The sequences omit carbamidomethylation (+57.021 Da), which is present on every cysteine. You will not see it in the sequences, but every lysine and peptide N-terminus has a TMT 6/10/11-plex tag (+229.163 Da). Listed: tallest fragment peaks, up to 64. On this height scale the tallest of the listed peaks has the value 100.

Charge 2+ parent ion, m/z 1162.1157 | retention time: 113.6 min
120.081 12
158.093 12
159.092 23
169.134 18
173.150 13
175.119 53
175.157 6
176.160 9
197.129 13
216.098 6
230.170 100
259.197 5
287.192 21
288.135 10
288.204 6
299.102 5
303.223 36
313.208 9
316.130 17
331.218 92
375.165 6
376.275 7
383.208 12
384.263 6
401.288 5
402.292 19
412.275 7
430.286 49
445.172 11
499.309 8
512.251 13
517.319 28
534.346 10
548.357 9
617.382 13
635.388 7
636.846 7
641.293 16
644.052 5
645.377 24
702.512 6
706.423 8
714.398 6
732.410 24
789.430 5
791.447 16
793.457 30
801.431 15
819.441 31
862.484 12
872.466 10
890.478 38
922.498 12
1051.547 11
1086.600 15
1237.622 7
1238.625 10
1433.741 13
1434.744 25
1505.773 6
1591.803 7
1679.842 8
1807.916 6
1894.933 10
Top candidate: TVSQSSAPVWEESASFLIR, probability 99%
Formula: C101[13C]4H164N25[15N]O33 | Precursor mass error: +4.7 ppm | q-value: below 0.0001 | From protein: Extended synaptotagmin-1 (Esyt1, Q3U7R1) | Protein positions: 823-841 | Taxon: Mus musculus
Peak labels: 175.119 (y1), 288.204 (y2), 401.288 (y3), 548.357 (y4), 635.388 (y5), 706.423 (y6), 793.457 (y7), 922.498 (y8), 1051.547 (y9), 1237.622 (y10), 1433.741 (y12), 1591.803 (y14), 331.218 (b1), 430.286 (b2), 517.319 (b3), 645.377 (b4), 732.410 (b5), 819.441 (b6), 890.478 (b7), 1086.600 (b9), 158.093 (y1-17), 384.263 (y3-17), 617.382 (y5-18), 412.275 (b2-18), 499.309 (b3-18), 714.398 (b5-18), 801.431 (b6-18), 872.466 (b7-18), 303.223 (a1), 402.292 (a2), 791.447 (a6), 862.484 (a7), 169.134 (internal-PV-28), 197.129 (internal-PV), 216.098 (internal-SQ), 288.135 (internal-WE-28), 316.130 (internal-WE), 383.208 (internal-PVW), 445.172 (internal-WEE), 512.251 (internal-PVWE), 641.293 (internal-PVWEE), 120.081 (immonium F), 159.092 (immonium W), 230.170 (whole tag), 1238.625 (y10 13C)

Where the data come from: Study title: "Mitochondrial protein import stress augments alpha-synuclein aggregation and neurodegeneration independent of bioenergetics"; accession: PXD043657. Source organism: Mus musculus. Sample conditions: material: spinal cord, Triton X-100 insoluble fraction; extract: 0.5% Triton X-100 insoluble fraction. Proteins were proteolysed with trypsin. The data come from Orbitrap Fusion Lumos.